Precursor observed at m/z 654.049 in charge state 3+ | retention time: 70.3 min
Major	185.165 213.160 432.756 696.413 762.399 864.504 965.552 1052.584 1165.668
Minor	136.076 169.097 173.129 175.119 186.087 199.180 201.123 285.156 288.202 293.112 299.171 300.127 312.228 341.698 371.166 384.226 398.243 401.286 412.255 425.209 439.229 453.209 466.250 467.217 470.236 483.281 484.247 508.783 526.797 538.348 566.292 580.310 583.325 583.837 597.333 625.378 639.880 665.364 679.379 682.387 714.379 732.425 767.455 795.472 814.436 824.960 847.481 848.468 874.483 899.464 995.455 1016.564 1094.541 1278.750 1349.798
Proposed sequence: VIVGQNALLSTPAASHLIR
ID confidence: 99%
Modified residues: none
Elemental formula: C87H150N26O25
Theoretical neutral mass: 1959.1265 Da
Explained intensity: 80%
Cleavages seen: 16 of 18
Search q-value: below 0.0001
Protein's organism: Paracoccus denitrificans
Observed mass: 1959.125 Da
Order not shown by the fragments: V1-I2, G4-Q5
Assigned peaks: y8 = 864.504 | a2 = 185.165 | b2 = 213.160 | y10 = 1052.584 | y8++ = 432.756 | y11 = 1165.668 | y9 = 965.552 | y6 = 696.413 | y12 = 1278.750 | internal NAL = 299.171 | internal GQ = 186.087 | y7 = 767.455 | y5 = 625.378 | b7 = 682.387 | internal VGQ = 285.156 | y1 = 175.119 | internal GQNA = 371.166 | y10++ = 526.797 | y9++ = 483.281 | b3 = 312.228 | b8 = 795.472 | internal IVGQ = 398.243 | internal GQN = 300.127 | y16++ = 824.960 | y12++ = 639.880 | y3 = 401.286 | y13 = 1349.798 | internal NALL = 412.255 | internal PA = 169.097 | y4 = 538.348 | internal LS-CO = 173.129 | y8-NH3 = 847.481 | y14++ = 732.425 | internal LS = 201.123 | y7++ = 384.226 | b7-NH3 = 665.364 | y2 = 288.202

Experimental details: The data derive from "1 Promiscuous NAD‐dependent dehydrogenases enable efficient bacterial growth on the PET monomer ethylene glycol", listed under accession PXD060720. The sample was obtained from Paracoccus denitrificans SD1. The study asks which enzymes let Paracoccus denitrificans grow on the PET monomer ethylene glycol. Label-free whole-cell proteomics compared cells grown on ethylene glycol with cells grown on glyoxylate, and also profiled laboratory-evolved strains grown on ethylene glycol. Sample details: material: cells. Proteolytic enzyme: trypsin. Mass spectrometer: Orbitrap Exploris 480. Fragmentation method: HCD.